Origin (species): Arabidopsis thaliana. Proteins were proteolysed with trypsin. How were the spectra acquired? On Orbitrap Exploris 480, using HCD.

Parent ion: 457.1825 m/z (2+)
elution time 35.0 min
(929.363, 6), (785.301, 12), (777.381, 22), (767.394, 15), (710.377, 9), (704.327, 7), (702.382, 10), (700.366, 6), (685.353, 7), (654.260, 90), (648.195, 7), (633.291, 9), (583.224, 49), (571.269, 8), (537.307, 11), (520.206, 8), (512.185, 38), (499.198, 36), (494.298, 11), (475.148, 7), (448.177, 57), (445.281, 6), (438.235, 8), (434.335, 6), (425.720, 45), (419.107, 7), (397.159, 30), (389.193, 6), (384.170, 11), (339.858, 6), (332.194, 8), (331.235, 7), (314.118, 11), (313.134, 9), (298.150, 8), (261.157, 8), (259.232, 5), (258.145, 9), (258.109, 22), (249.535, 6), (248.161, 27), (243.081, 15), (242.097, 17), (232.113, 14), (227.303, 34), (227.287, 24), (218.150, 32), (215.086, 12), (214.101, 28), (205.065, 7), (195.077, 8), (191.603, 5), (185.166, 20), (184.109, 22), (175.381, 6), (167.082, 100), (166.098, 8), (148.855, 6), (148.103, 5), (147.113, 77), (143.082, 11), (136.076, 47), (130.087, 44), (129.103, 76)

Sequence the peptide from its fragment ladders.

The precursor m/z of 457.1825 at charge 2+ translates to a neutral mass of 912.350 Da.

The y ions, taken from the C-terminus, build up from water plus a proton (19.018):
y1 147.113: +128.095 = K
y2 248.161: +101.048 = T
y3 397.159: +148.998 = C(+45.99)
y4 512.185: +115.026 = D
y5 583.224: +71.039 = A
y6 654.260: +71.036 = A
y7 785.301: +131.041 = M
MH+ exceeds the last y ion by 128.06, corresponding to Q

The peptide comes out as QMAADC(+45.99)TK, calculated mass 912.350 Da.

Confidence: 0.99
Peak assignments:
147.113,y1
248.161,y2
397.159,y3
512.185,y4
583.224,y5
654.260,y6
785.301,y7
129.103,y1-H2O
130.087,y1-NH3
242.097,b2-H2O
243.081,b2-NH3
313.134,b3-H2O
314.118,b3-NH3
384.170,b4-H2O
499.198,b5-H2O
648.195,b6-H2O
232.113,a2
448.177,parent-H2O++
143.082,int AA
258.109,int AAD